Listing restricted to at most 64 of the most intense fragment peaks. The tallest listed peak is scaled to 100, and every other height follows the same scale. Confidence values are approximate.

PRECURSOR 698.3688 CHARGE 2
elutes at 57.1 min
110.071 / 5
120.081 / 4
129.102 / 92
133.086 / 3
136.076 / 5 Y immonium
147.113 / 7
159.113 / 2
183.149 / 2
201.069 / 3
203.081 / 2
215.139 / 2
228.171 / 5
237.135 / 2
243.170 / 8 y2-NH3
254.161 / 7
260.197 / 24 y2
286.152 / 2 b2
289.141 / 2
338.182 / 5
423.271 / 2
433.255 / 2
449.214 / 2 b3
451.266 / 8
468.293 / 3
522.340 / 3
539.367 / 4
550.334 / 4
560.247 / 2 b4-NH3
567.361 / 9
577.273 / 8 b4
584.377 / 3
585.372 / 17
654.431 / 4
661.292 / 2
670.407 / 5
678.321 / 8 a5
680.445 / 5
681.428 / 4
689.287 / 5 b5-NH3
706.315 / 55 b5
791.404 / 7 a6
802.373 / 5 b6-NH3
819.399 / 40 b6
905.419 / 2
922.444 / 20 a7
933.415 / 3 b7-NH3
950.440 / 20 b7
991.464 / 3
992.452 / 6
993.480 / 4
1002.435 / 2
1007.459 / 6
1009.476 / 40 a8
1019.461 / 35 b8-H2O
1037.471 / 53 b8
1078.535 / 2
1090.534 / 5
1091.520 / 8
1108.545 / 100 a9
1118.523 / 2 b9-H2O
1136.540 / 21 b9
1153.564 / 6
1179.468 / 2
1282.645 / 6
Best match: REYQELMSVKL - secure
Mods: none
Theoretical neutral mass: 1394.7228 Da
Share of listed intensity explained: 63%
Bonds covered: 8 of 10
Order taken from the database: R1-E2, K10-L11

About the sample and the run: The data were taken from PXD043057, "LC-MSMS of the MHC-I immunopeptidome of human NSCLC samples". The sample originates from Homo sapiens. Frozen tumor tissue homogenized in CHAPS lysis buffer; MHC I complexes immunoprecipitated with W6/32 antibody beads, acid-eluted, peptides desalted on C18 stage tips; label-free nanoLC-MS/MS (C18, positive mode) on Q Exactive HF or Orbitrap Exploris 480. Conditions of this sample: material: lung tumor tissue; clinical group: non-small cell lung carcinoma; extract: MHC class I immunoprecipitation (W6/32), eluted peptides. The peptides were not produced by a protease digestion step.